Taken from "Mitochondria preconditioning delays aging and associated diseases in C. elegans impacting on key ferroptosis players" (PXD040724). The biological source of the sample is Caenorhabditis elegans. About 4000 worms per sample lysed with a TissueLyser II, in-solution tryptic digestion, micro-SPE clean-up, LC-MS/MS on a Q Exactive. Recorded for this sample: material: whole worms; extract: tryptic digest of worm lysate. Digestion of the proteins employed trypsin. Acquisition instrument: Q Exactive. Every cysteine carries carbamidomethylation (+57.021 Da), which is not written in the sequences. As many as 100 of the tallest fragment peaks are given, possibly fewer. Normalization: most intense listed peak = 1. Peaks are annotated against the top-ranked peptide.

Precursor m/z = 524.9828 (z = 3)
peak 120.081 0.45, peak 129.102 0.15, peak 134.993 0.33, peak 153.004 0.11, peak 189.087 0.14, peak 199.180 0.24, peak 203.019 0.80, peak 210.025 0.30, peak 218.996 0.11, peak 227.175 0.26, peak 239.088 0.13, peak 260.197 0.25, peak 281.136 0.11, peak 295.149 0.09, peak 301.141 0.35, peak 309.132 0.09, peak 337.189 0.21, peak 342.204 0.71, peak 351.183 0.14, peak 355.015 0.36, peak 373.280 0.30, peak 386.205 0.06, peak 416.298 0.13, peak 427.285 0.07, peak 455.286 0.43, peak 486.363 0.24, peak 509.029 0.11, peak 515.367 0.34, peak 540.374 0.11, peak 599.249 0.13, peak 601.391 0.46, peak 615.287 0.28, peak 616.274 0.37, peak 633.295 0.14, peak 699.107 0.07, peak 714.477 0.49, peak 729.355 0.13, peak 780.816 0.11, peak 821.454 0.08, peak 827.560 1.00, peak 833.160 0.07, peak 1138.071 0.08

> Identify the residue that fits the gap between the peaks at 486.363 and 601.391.
Gap 115.028: aspartate (D), residue mass 115.027.

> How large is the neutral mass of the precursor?
M = (m/z − 1.00728) × 3 = 1571.927 Da.

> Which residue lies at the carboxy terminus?
K = lysine.

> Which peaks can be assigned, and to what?
y2 +LK	260.197
y3 +L	373.280
y4 +I	486.363
y5 +D	601.391
y6 +L	714.477
y7 +L	827.560
b5	633.295
y1-H2O	129.102
b2-H2O²⁺	120.081
b5-H2O	615.287
b5-NH3	616.274
b6-NH3	729.355
internal LLD	342.204
internal ILLD	455.286

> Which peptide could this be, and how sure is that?
QKDNFILLDILLK
Reliability: 99%
Alternative assignments: nothing close

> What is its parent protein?
Piwi domain-containing protein (csr-1, H2KZD5), residues 221 to 233.

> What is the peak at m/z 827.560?
That's y7 at m/z 827.560, in other words the last 7 residues (LLDILLK), charge 1+.

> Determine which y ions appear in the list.
y2, y3, y4, y5, y6 and y7.

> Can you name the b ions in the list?
b5.